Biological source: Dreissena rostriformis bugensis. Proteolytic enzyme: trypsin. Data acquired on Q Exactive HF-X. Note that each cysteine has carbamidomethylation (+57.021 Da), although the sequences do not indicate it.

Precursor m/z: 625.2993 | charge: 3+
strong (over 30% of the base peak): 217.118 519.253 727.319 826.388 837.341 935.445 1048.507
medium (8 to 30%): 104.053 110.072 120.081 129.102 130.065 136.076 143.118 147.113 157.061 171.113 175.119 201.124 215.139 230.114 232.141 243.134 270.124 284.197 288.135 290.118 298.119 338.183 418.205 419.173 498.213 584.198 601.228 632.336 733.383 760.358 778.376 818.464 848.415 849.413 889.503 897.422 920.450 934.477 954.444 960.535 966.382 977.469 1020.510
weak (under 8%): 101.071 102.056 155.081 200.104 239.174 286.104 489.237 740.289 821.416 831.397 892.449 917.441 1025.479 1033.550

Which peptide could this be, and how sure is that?
EYRDLTAAGAVTQCYR
How sure: 99%

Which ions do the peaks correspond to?
727.319 y5+, 826.388 y6+, 1048.507 b10+, 175.119 y1+, 977.469 b9+, 849.413 b7+, 954.444 y8+, 1020.510 a10+, 498.213 y3+, 136.076 Y immonium, 760.358 b6-H2O+, 897.422 y7+, 338.183 y2+, 920.450 b8+, 778.376 b6+, 821.416 a7+, 102.056 a1+, 892.449 a8+, 831.397 b7-H2O+, 200.104 int(AAG), 101.071 Q immonium, 489.237 b9++, 1025.479 y9+

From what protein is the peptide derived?
60S ribosomal protein L18a (DPMN_117837, A0A9D4GGG1, Dreissena polymorpha), residues 96 to 111.